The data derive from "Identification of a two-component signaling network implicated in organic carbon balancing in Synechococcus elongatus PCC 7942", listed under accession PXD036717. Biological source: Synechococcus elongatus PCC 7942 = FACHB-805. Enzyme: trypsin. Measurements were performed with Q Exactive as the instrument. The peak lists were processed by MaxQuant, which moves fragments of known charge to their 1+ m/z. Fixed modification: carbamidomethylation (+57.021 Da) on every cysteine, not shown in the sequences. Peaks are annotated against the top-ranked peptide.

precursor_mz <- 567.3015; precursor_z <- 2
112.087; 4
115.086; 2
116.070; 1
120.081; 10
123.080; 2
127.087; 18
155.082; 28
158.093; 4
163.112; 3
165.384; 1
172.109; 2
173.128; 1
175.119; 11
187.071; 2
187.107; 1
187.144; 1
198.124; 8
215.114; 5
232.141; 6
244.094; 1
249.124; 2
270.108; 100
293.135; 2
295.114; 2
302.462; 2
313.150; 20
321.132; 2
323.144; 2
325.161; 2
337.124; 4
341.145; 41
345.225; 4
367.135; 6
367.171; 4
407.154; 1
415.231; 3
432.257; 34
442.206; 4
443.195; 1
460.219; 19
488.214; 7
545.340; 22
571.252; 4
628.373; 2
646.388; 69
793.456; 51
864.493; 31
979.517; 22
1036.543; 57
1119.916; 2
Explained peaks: 112.087 imm. R-NH3; 120.081 imm. F; 127.087 a2+; 155.082 b2+; 158.093 y1-NH3+; 175.119 y1+; 187.071 int(DA); 215.114 y2-NH3+; 232.141 y2+; 244.094 int(GDA); 249.124 int(FT); 270.108 b3+; 313.150 a4+; 341.145 b4+; 345.225 y3+; 415.231 y4-NH3+; 432.257 y4+; 460.219 a5+; 488.214 b5+; 545.340 y5+; 571.252 b6-H2O+; 628.373 y6-H2O+; 646.388 y6+; 793.456 y7+; 864.493 y8+; 979.517 y9+; 1036.543 y10+
Best hit: PGDAFTISLGR, probability 99%
Modified residues: none | Calculated monoisotopic mass: 1132.5877 Da | Precursor mass error: +0.7 ppm | Bond coverage: 10 of 10 | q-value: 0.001 | Source protein: SpoVT-AbrB domain-containing protein (Synpcc7942_2255, Q31KY4) | Position in protein: 106-116